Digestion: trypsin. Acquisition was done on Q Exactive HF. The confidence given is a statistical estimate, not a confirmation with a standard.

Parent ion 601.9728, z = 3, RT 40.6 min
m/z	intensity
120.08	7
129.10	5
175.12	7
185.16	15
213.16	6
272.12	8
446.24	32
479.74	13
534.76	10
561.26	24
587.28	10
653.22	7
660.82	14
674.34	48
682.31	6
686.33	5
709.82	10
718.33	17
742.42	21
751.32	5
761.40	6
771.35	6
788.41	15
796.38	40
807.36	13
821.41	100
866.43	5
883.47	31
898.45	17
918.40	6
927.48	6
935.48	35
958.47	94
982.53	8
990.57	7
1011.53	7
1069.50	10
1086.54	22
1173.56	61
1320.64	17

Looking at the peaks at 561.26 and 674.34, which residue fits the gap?
The observed gap, 113.08, agrees with the residue mass of leucine or isoleucine (L/I), 113.08.

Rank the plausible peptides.
VLGVDFSQHFIDAAER
Est. probability: 99%
Other possibilities: none in contention

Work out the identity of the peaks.
120.08  F immonium
175.12  y1
185.16  a2
213.16  b2
272.12  y5-H2O++
446.24  y4
479.74  y8++
534.76  y9-H2O++
561.26  y5
587.28  y10++
660.82  y11++
674.34  y6
709.82  y12-NH3++
718.33  y12++
796.38  y14++
821.41  y7
958.47  y8
1069.50  y9-NH3
1086.54  y9
1173.56  y10
1320.64  y11